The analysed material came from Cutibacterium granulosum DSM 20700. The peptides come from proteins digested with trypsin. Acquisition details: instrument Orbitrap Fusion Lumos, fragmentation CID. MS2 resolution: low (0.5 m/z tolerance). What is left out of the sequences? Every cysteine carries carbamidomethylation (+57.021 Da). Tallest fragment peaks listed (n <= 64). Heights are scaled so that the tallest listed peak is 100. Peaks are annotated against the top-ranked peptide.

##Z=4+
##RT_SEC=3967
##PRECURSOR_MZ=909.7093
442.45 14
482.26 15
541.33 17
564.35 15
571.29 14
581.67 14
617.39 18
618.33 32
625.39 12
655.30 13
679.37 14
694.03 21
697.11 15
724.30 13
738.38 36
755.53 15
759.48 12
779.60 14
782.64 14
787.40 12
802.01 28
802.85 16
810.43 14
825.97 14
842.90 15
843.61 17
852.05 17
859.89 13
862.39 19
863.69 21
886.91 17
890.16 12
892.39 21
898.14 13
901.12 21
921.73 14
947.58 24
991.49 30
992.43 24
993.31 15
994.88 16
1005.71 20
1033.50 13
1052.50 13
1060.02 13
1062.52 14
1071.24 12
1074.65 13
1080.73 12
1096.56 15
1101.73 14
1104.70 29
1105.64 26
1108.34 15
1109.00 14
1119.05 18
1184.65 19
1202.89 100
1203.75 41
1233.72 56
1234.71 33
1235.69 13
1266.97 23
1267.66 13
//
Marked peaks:
b4 442.45
b5 541.33
b11 2+ 617.39
y14 2+ or y7-NH3 738.38
y7 755.53
b8 862.39
y17 2+ 890.16
b9 991.49
b9 M+1 992.43
b10 1104.70
b11 1233.72
b11 M+1 1234.71
b24 2+ 1267.66
Rank 1: KLAEVTGYEIEPADDLIESSSDNGAYITVHSAIK - highly likely, 90%
Modifications: none
Formula: C159H251N39O58
Precursor mass error: +5.2 ppm
Matched intensity: 25%
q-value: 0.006
Source protein: Aspartate ammonia-lyase (aspA, U1EXG3)
Position in protein: 163-196
Protein's organism: Cutibacterium granulosum
Residues the ladder does not order: K1-E4, T6-Y8, P12-I17, E18-G24, A25-I27, T28-K34